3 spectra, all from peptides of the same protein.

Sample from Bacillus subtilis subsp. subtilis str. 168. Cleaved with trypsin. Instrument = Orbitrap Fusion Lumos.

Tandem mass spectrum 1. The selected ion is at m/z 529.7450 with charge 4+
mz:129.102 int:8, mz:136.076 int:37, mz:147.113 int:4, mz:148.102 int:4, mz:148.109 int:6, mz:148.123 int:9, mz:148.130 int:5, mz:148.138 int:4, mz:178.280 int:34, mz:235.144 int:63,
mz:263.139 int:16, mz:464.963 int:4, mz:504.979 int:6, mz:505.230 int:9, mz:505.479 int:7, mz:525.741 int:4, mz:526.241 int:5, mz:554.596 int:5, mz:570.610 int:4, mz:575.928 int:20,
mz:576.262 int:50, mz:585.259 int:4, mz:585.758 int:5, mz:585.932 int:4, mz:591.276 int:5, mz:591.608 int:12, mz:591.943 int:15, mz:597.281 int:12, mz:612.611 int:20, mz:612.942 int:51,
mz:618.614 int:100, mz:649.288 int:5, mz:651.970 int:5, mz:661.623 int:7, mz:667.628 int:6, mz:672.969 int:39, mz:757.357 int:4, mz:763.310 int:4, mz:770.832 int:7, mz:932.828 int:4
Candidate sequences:
- VYQGKNEQGM[+15.9949]AHAAM[+15.9949]AYSK, probability 99%
Marked peaks: 147.113 (y1); 757.357 (y7); 585.259 (y11^2); 649.288 (y12^2); 770.832 (y14^2); 575.928 (y16^3); 618.614 (y17^3); 672.969 (y18^3); 504.979 (y18^4); 263.139 (b2); 576.262 (b10^2); 129.102 (y1-H2O); 235.144 (a2); 136.076 (Y immonium); 505.230 (y18^4 13C); 505.479 (y18^4 13C2); 585.758 (y11^2 13C)

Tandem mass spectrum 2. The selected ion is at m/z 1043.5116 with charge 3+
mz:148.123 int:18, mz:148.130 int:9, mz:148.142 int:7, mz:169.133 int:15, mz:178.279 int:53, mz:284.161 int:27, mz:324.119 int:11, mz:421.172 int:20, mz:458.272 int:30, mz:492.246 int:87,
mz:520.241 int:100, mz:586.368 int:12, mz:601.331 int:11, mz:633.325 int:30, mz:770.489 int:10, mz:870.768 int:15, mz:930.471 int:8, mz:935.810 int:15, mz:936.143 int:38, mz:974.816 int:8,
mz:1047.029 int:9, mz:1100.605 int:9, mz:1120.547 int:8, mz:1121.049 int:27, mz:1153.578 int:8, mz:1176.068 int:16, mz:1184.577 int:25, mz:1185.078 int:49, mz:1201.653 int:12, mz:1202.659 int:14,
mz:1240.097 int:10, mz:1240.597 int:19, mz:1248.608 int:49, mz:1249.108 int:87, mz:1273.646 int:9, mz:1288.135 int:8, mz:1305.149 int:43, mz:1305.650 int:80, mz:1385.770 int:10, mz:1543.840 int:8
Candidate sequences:
- [-17.0265]-QPDPVLQQM[+15.9949]EQEYSAAITTNDALKPVSR, probability 99%
Marked peaks: 458.272 (y4); 586.368 (y5); 770.489 (y7); 1100.605 (y10); 1201.653 (y11); 601.331 (y11^2); 1385.770 (y13); 1543.840 (y15); 1047.029 (y19^2); 1120.547 (y20^2); 1184.577 (y21^2); 1248.608 (y22^2); 1305.149 (y23^2); 935.810 (y25^3); 324.119 (b3); 421.172 (b4); 520.241 (b5); 633.325 (b6); 1176.068 (y21-NH3^2); 1240.097 (y22-NH3^2); 492.246 (a5); 284.161 (int. PVS); 936.143 (y25^3 13C); 1185.078 (y21^2 13C); 1202.659 (y11 13C); 1240.597 (y22-NH3^2 13C); 1249.108 (y22^2 13C); 1305.650 (y23^2 13C)

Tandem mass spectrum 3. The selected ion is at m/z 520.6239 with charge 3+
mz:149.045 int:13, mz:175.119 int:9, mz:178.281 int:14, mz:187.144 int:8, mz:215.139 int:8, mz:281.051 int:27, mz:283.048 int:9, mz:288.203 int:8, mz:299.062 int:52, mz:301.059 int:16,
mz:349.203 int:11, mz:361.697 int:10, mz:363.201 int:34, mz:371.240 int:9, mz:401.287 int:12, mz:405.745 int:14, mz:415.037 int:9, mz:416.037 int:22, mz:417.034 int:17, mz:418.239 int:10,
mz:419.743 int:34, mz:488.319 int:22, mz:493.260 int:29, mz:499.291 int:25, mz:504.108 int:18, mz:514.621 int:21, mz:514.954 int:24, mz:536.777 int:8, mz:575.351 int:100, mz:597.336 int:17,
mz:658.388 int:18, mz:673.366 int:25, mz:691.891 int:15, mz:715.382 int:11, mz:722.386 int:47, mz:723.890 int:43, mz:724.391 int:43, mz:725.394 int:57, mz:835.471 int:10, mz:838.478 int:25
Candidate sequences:
- ITRPEQLM[+15.9949]SSLLR, probability 99%
Marked peaks: 175.119 (y1); 288.203 (y2); 401.287 (y3); 488.319 (y4); 575.351 (y5); 722.386 (y6); 361.697 (y6^2); 835.471 (y7); 418.239 (y7^2); 673.366 (y11^2); 723.890 (y12^2); 215.139 (b2); 371.240 (b3); 597.336 (b5); 725.394 (b6); 363.201 (b6^2); 838.478 (b7); 419.743 (b7^2); 493.260 (b8^2); 536.777 (b9^2); 658.388 (y6-CH4SO); 691.891 (y12-CH4SO^2); 715.382 (y12-NH3^2); 187.144 (a2); 499.291 (p-CH4SO^3); 514.621 (p-H2O^3); 514.954 (p-NH3^3); 724.391 (y12^2 13C)

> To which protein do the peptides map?
3D-(3,5/4)-trihydroxycyclohexane-1,2-dione hydrolase (iolD, P42415).

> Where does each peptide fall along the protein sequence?
VYQGKNEQGMAHAAMAYSK (60-78), QPDPVLQQMEQEYSAAITTNDALKPVSR (125-152), ITRPEQLMSSLLR (157-169).

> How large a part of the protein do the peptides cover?
They cover 60 of 637 residues (9%).